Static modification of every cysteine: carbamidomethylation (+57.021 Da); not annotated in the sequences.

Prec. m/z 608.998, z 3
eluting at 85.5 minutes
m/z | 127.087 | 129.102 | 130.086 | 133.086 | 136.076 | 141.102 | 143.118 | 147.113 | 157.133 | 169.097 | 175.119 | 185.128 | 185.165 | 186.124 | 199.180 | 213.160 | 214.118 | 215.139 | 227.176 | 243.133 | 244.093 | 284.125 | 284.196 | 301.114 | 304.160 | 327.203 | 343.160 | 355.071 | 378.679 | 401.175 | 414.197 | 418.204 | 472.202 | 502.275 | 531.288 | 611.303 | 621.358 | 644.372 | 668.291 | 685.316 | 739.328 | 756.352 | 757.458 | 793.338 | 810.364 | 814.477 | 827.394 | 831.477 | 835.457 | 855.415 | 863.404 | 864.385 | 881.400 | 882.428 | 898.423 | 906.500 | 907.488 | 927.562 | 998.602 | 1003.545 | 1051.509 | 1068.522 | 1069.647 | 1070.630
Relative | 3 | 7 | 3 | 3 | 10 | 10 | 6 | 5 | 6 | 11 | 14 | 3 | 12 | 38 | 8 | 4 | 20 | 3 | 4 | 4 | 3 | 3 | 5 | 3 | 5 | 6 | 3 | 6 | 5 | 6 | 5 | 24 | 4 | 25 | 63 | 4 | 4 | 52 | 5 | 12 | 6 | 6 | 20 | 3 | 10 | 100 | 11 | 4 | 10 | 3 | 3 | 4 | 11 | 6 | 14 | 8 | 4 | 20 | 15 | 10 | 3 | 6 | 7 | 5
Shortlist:
* NVLENDAAALGLLINER | 99%
Mods: none
Chemical formula: C78H133N23O27
Protein: Protein BCCIP homolog (116417824, A0A7M7G3T7)
Position in protein: 157-173
Taxon: Nasonia vitripennis
Order taken from the database: N1-V2, E4-D6
Annotated peaks: 175.119 [y1 +R], 304.160 [y2 +E], 418.204 [y3 +N], 531.288 [y4 +I], 644.372 [y5 +L], 757.458 [y6 +L], 814.477 [y7 +G], 927.562 [y8 +L], 998.602 [y9 +A], 1069.647 [y10 +A], 214.118 [b2 +NV], 327.203 [b3 +L], 685.316 [b6 +END], 756.352 [b7 +A], 827.394 [b8 +A], 898.423 [b9 +A], 1068.522 [b11 +LG], 401.175 [y3-17], 668.291 [b6-17], 739.328 [b7-17], 810.364 [b8-17], 881.400 [b9-17], 1051.509 [b11-17], 186.124 [a2], 157.133 [int(AL-28)], 185.128 [int(AL)], 185.165 [int(VL-28)], 199.180 [int(LL-28)], 213.160 [int(VL)], 215.139 [int(LE-28)], 227.176 [int(LL)], 243.133 [int(LE)], 244.093 [int(EN)], 284.196 [int(LGL)], 301.114 [int(NDA)], 472.202 [int(LEND)]

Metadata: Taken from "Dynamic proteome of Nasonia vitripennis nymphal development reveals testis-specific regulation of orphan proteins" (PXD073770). Sampled organism(s): Nasonia vitripennis. Cleaved with trypsin. Instrument = Q Exactive HF.